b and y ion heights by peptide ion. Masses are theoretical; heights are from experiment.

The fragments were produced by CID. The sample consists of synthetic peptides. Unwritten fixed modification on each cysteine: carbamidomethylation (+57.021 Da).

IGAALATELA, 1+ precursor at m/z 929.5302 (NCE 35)
(313.19,20)(b4)  (426.27,30)(b5)  (497.31,100)(b6)  (504.27,20)(y5)  (598.36,50)(b7)  (617.35,40)(y6)  (688.39,20)(y7)  (727.40,850)(b8)
(840.48,1000)(b9)

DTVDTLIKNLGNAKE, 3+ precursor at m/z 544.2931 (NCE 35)
(217.08,115)(b2)  (316.15,31)(b3)  (373.20,21)(y7++)  (431.18,21)(b4)  (437.24,83)(y8++)  (443.75,21)(b8++)  (461.24,42)(y4)  (493.79,177)(y9++)
(500.77,42)(b9++)  (518.26,302)(y5)  (532.22,62)(b5)  (550.33,21)(y10++)  (557.31,52)(b10++)  (585.82,21)(b11++)  (600.85,83)(y11++)  (631.34,42)(y6)
(645.31,21)(b6)  (658.36,521)(y12++)  (678.36,21)(b13++)  (707.90,1000)(y13++)  (742.41,135)(b14++)  (745.38,83)(y7)  (758.39,52)(b7)  (1000.53,42)(b9)

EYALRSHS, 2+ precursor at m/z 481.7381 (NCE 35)
(243.11,40)(y2)  (243.62,10)(y4++)  (293.11,80)(b2)  (300.17,30)(y5++)  (330.14,40)(y3)  (335.69,160)(y6++)  (364.15,70)(b3)  (417.22,240)(y7++)
(429.22,1000)(b7++)  (486.24,50)(y4)  (599.33,170)(y5)  (633.34,50)(b5)  (670.36,460)(y6)  (720.37,60)(b6)  (857.43,10)(b7)

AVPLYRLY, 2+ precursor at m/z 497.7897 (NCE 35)
(171.11,10)(b2)  (182.08,120)(y1)  (295.17,30)(y2)  (407.25,200)(b7++)  (412.74,1000)(y6++)  (700.41,70)(b6)  (813.50,290)(b7)  (824.47,60)(y6)

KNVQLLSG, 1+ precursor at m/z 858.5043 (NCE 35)
(243.15,10)(b2)  (342.21,90)(b3)  (470.27,70)(b4)  (517.30,50)(y5)  (583.36,300)(b5)  (616.37,30)(y6)  (696.44,1000)(b6)  (730.41,40)(y7)
(783.47,600)(b7)

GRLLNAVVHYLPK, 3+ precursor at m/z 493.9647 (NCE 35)
(147.11,51)(y1)  (214.13,20)(b2)  (220.65,20)(b4++)  (244.17,323)(y2)  (260.66,20)(y4++)  (277.67,30)(b5++)  (313.19,121)(b6++)  (327.21,20)(b3)
(329.19,505)(y5++)  (357.25,151)(y3)  (362.73,131)(b7++)  (378.72,414)(y6++)  (412.26,51)(b8++)  (428.26,111)(y7++)  (440.30,61)(b4)  (463.78,91)(y8++)
(480.79,697)(b9++)  (520.31,414)(y4)  (554.34,131)(b5)  (562.32,657)(b10++)  (577.34,40)(y10++)  (618.86,950)(b11++)  (625.38,909)(b6)  (633.88,81)(y11++)
(657.37,798)(y5)  (667.39,232)(b12++)  (711.93,40)(y12++)  (724.45,707)(b7)  (756.44,1000)(y6)  (823.51,394)(b8)  (855.51,71)(y7)  (926.55,20)(y8)
(960.57,10)(b9)

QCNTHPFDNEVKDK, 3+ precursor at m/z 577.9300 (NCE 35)
(245.16,29)(y4++)  (262.14,59)(y2)  (366.70,235)(y6++)  (369.65,29)(b6++)  (390.23,59)(y3)  (424.21,29)(y7++)  (443.19,29)(b7++)  (489.30,177)(y4)
(497.75,59)(y8++)  (500.70,88)(b8++)  (504.19,29)(b4)  (546.27,1000)(y9++)  (557.72,118)(b9++)  (614.80,206)(y10++)  (618.35,29)(y5)  (641.25,88)(b5)
(665.33,118)(y11++)  (722.35,353)(y12++)  (732.39,88)(y6)  (738.30,29)(b6)  (793.34,206)(b13++)  (802.36,59)(y13++)  (847.42,88)(y7)  (994.48,29)(y8)
(1000.39,59)(b8)  (1091.54,59)(y9)

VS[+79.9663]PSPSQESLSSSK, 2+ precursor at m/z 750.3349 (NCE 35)
(267.07,20)(b2)  (321.18,40)(y3)  (408.21,80)(y4)  (433.22,100)(y8++)  (451.16,20)(b4)  (521.29,40)(y5)  (525.26,200)(y10++)  (568.78,10)(y11++)
(608.33,90)(y6)  (617.30,1000)(y12++)  (635.24,10)(b6)  (700.80,230)(y13++)  (737.37,100)(y7)  (865.43,50)(y8)  (952.46,20)(y9)  (1049.51,380)(y10)
(1092.46,10)(b10)  (1136.54,70)(y11)  (1233.60,100)(y12)

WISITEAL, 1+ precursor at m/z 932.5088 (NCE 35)
(300.17,56)(b2)  (387.20,56)(b3)  (433.23,85)(y4)  (500.29,113)(b4)  (546.31,85)(y5)  (601.33,310)(b5)  (633.35,282)(y6)  (730.38,591)(b6)
(746.43,42)(y7)  (801.41,1000)(b7)

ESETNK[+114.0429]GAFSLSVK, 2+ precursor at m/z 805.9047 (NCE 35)
(246.18,80)(y2)  (333.21,480)(y3)  (346.12,30)(b3)  (446.30,270)(y4)  (447.17,60)(b4)  (525.80,110)(y9++)  (533.33,840)(y5)  (539.74,20)(b9++)
(561.22,50)(b5)  (582.82,190)(y10++)  (583.26,60)(b10++)  (633.35,730)(y11++)  (680.40,1000)(y6)  (683.32,40)(b12++)  (697.87,370)(y12++)  (732.85,170)(b13++)
(741.38,280)(y13++)  (751.43,380)(y7)  (808.46,210)(y8)  (860.37,90)(b7)  (931.41,140)(b8)  (1050.59,530)(y9)  (1078.48,140)(b9)  (1164.64,330)(y10)
(1165.51,190)(b10)  (1265.68,170)(y11)  (1278.60,180)(b11)  (1365.63,60)(b12)  (1464.70,100)(b13)

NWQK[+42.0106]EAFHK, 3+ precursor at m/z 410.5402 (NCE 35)
(142.59,30)(y2++)  (147.11,70)(y1)  (216.12,30)(y3++)  (251.64,110)(y4++)  (284.17,170)(y2)  (300.15,30)(b4++)  (301.13,180)(b2)  (316.16,20)(y5++)
(364.67,50)(b5++)  (401.22,670)(y6++)  (429.19,50)(b3)  (431.24,110)(y3)  (465.25,1000)(y7++)  (502.28,150)(y4)  (542.25,150)(b8++)  (558.29,940)(y8++)
(599.29,60)(b4)  (631.32,60)(y5)  (728.34,30)(b5)  (929.48,10)(y7)